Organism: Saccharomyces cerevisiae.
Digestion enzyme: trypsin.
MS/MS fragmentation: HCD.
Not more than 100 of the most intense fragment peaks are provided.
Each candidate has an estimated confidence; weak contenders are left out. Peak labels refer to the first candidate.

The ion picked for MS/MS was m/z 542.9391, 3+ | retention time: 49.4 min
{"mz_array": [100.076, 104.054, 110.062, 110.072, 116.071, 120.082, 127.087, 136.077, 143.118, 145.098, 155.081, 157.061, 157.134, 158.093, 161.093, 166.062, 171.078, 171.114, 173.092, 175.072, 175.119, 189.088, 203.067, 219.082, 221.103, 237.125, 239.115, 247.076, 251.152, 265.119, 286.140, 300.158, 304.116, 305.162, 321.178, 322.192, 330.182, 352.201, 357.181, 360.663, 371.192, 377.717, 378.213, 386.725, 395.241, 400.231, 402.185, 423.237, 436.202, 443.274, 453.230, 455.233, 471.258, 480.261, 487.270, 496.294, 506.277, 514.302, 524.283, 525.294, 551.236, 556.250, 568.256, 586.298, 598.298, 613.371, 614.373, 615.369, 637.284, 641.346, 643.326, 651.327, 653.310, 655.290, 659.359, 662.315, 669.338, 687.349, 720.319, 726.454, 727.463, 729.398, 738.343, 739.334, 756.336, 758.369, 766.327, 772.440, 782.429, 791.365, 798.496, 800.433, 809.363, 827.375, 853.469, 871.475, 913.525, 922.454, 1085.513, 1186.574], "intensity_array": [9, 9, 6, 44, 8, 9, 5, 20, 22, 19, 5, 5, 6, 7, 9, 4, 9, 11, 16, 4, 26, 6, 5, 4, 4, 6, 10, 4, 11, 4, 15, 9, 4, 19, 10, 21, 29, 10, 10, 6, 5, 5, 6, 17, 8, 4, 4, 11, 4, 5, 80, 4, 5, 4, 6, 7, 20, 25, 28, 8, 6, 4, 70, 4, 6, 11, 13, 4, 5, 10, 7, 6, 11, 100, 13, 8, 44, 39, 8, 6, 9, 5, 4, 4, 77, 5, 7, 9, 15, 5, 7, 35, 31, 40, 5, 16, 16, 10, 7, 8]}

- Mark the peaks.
  175.12 = y1 +R | 322.19 = y2 +F | 453.23 = y3 +M | 568.26 = y4 +D | 655.29 = y5 +S | 756.34 = y6 +T | 827.38 = y7 +A | 173.09 = b2 +AT | 423.24 = b4 +IH | 524.28 = b5 +T | 687.35 = b6 +Y | 800.43 = b7 +L | 871.48 = b8 +A | 653.31 = b12++ | 158.09 = y1-NH3 | 305.16 = y2-NH3 | 436.20 = y3-NH3 | 551.24 = y4-NH3 | 637.28 = y5-H2O | 809.36 = y7-H2O | 922.45 = y8-H2O | 1085.51 = y9-H2O | 662.32 = y11-H2O++ | 155.08 = b2-H2O | 506.28 = b5-H2O | 669.34 = b6-H2O | 782.43 = b7-H2O | 853.47 = b8-H2O | 145.10 = a2 | 395.24 = a4 | 659.36 = a6 | 772.44 = a7 | 161.09 = TS-CO internal | 171.08 = TS-H2O internal | 175.07 = SD-CO internal | 189.09 = TS internal | 203.07 = SD internal | 219.08 = DM-CO internal | 221.10 = HT-H2O internal | 237.13 = TY-CO internal | 239.12 = HT internal | 247.08 = DM internal | 251.15 = IH internal | 265.12 = TY internal | 304.12 = TSD internal | 352.20 = TIH internal | 104.05 = Imm-M | 110.07 = Imm-H | 120.08 = Imm-F | 136.08 = Imm-Y

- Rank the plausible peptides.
  ATIHTYLATSDMFR
Match confidence: confident, 99%

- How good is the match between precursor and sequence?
  Compared with the calculated m/z (542.9363), the error amounts to +5.1 ppm.

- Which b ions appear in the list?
  b2, b4, b5, b6, b7, b8 and b12.

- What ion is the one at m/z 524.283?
  The peak at m/z 524.283 is the ion b5, which here means the first 5 residues (ATIHT), charge 1+.